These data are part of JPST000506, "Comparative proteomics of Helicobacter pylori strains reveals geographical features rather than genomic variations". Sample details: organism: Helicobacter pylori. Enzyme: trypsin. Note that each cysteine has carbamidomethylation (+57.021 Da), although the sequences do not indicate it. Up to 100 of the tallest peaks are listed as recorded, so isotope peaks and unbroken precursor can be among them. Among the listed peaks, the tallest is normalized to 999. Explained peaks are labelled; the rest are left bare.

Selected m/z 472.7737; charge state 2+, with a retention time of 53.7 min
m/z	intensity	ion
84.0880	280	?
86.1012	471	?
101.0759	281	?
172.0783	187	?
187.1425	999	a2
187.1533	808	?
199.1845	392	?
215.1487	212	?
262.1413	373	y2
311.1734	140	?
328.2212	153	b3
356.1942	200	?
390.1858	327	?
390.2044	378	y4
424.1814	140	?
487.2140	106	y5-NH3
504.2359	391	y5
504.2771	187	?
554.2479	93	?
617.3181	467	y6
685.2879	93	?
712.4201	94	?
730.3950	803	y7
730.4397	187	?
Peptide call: TILLNGADK
Conf.: 98%
Mods: none | Formula: C41H73N11O14 | Share of listed intensity explained: 47% | Cleavages seen: 5 of 8 | Observed mass: 943.533 Da | Order taken from the database: T1-I2, G6-A7, D8-K9